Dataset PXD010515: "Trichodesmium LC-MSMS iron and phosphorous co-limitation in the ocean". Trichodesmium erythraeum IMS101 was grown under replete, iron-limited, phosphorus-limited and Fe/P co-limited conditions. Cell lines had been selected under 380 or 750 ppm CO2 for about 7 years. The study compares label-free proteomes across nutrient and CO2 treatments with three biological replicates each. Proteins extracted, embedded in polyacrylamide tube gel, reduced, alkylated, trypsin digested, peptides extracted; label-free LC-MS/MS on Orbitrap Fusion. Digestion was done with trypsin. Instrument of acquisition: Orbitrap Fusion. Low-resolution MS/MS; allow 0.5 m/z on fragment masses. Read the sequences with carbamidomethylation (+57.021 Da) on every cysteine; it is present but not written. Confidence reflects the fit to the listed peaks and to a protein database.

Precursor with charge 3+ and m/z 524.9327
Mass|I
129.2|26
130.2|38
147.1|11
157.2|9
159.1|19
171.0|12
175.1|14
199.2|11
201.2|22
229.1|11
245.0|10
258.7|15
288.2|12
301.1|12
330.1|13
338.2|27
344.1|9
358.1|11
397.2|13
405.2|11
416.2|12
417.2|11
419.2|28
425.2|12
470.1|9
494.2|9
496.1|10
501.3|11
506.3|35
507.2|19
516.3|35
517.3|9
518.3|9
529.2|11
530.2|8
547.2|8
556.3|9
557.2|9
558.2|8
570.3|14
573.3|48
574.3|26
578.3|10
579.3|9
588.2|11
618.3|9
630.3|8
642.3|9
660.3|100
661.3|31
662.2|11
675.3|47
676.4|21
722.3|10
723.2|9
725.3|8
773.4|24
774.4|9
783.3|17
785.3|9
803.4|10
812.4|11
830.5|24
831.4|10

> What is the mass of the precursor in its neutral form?
Multiplying (m/z − 1.00728) by 3 gives a neutral mass of 1571.776 Da.

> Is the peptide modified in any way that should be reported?
The answer is no.

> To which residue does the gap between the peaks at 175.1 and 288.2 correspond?
The peaks are 113.1 apart, matching leucine or isoleucine (L/I) with residue mass 113.1.

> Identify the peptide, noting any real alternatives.
EEAINWGLSGPMLR
Assignment confidence: very high

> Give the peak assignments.
660.3,y6
573.3,y5
130.2,b2++
516.3,y4
661.3,y6 13C
419.2,y3
773.4,y7
830.5,y8
159.1,imm(W)
175.1,y1
330.1,b3
288.2,y2
416.2,y8++
425.2,b4-H2O
529.2,b10++ or a5
831.4,y8 13C
722.3,y13++
557.2,b5
774.4,y7 13C
556.3,y5-NH3
517.3,y4 13C
642.3,y6-H2O
725.3,b6-H2O

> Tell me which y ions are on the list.
y1, y2, y3, y4, y5, y6, y7, y8 and y13.

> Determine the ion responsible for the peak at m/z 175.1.
For m/z 175.1, the assignment is y1: the last residue (R), charge 1+.